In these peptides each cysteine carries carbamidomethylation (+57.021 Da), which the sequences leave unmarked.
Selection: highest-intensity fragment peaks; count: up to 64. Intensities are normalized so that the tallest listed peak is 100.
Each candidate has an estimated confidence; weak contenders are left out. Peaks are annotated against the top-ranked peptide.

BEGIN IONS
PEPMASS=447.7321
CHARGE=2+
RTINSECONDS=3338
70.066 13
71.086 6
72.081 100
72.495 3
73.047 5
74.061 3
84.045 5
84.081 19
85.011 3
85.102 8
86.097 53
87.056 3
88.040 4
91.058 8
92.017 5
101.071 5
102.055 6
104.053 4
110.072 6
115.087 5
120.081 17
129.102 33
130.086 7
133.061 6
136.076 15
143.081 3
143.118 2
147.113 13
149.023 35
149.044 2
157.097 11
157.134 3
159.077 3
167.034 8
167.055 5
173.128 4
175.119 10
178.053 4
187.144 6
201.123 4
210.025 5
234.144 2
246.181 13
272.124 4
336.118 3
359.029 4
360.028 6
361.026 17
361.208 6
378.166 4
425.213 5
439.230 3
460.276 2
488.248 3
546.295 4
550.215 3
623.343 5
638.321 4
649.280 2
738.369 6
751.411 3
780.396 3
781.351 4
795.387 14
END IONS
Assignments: y1+ +K 147.113 | y2+ +V 246.181 | y3+ +D 361.208 | y4+ +V 460.276 | y5+ +Y 623.343 | y6+ +D 738.369 | y7+ +G 795.387 | b2+ +VG 157.097 | b3+ +D 272.124 | b6+ +YVD 649.280 | y1-NH3+ 130.086 | a2+ 129.102 | GDY internal 336.118 | DYV internal 378.166 | V immonium 72.081 | K-NH3 immonium 84.081 | D immonium 88.040 | Y immonium 136.076
Leading candidate: VGDYVDVK [99%]
Mods: none | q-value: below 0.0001 | Neutral mass: 893.450 Da | Residues the ladder does not order: none

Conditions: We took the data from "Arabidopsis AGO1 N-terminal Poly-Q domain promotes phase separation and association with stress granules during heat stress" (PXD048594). In terms of species, the sample is from Arabidopsis thaliana. GFP-trap magnetic IP from ground seedlings, on-bead trypsin digestion, nanoLC-MS/MS on Q Exactive Plus with EASY-nanoLC 1000; Mascot and Proline spectral counts. Conditions of this sample: material: seedlings, GFP immunoprecipitate. Cleaved with trypsin. The instrument in this experiment was Q Exactive Plus.